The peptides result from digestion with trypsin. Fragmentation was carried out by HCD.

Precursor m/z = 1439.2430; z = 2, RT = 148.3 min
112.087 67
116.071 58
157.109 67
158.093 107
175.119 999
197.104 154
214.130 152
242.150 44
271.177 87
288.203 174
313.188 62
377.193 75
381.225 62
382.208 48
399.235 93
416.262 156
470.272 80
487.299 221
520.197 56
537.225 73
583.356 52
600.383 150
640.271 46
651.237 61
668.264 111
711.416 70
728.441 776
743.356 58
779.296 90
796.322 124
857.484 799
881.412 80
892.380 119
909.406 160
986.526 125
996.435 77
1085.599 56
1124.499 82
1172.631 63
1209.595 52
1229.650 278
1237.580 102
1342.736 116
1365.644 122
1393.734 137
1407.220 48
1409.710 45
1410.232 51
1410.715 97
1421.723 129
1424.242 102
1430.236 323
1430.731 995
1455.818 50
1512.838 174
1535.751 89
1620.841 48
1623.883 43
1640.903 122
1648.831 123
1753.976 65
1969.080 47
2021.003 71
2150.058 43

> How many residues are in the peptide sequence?
It has 25 residues.

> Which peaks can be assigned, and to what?
y1 +R 175.119 | y2 +L 288.203 | y3 +Q 416.262 | y4 +A 487.299 | y5 +L 600.383 | y6 +Q 728.441 | y7 +E 857.484 | y8 +E 986.526 | y9 +V 1085.599 | y10 +S 1172.631 | y11 +G 1229.650 | y12 +I 1342.736 | y13 +L 1455.818 | y14 +G 1512.838 | y15 +Q 1640.903 | y16 +I 1753.976 | y18 +SQ 1969.080 | b2 +GR 214.130 | b3 +Y 377.193 | b4 +C[+57.0215] 537.225 | b5 +M 668.264 | b6 +Q 796.322 | b7 +L 909.406 | b8 +S 996.435 | b9 +Q 1124.499 | b10 +I 1237.580 | b11 +Q 1365.644 | b13 +GL 1535.751 | b14 +I 1648.831 | b18 2021.003 | y1-H2O 157.109 | y1-NH3 158.093 | y2-NH3 271.177 | y3-NH3 399.235 | y4-NH3 470.272 | y5-NH3 583.356 | y6-NH3 711.416 | y15-NH3 1623.883 | b2-NH3 197.104 | b4-NH3 520.197 | b5-NH3 651.237 | b6-NH3 779.296 | b7-NH3 892.380 | a5 640.271 | a7 881.412 | a10 1209.595 | a14 1620.841 | precursor-H2O++ 1430.236 | precursor-NH3++ 1430.731 | int(QL) 242.150 | int(QLA) 313.188 | Imm-R-NH3 112.087

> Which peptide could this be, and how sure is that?
GRYC[+57.0215]MQLSQIQGLIGSVEEQLAQLR - 0.99

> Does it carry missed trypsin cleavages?
1 (after R2).